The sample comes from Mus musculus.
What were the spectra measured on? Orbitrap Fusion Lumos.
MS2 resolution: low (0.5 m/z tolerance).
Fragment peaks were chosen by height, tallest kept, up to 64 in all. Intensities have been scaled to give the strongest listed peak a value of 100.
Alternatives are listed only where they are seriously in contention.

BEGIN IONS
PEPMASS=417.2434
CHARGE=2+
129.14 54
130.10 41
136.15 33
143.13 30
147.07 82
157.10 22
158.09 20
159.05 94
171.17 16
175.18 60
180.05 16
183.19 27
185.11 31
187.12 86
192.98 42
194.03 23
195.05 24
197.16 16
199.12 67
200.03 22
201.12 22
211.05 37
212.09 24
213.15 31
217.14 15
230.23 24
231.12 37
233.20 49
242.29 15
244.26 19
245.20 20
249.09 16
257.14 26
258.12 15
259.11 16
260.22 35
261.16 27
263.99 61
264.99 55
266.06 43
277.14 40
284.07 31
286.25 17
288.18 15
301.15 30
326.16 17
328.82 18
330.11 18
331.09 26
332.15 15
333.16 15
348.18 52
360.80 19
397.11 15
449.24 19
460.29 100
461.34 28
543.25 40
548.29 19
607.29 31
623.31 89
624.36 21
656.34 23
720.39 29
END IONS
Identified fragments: y(1) +K 147.07 | y(2) +L 260.22 | y(3) +A 331.09 | y(4) +E 460.29 | y(5) +M[Oxidation] 607.29 | y(6) +L 720.39 | y(6)²⁺ 360.80 | y(1)-H2O 129.14 | a(2) 199.12 | y(4) isotope 461.34
Suggested sequence: LLM[Oxidation]EALK
Reliability: more likely than not
Close rivals: LLM[Oxidation]EAIK, less likely
These differ only by I and L, which have the same mass.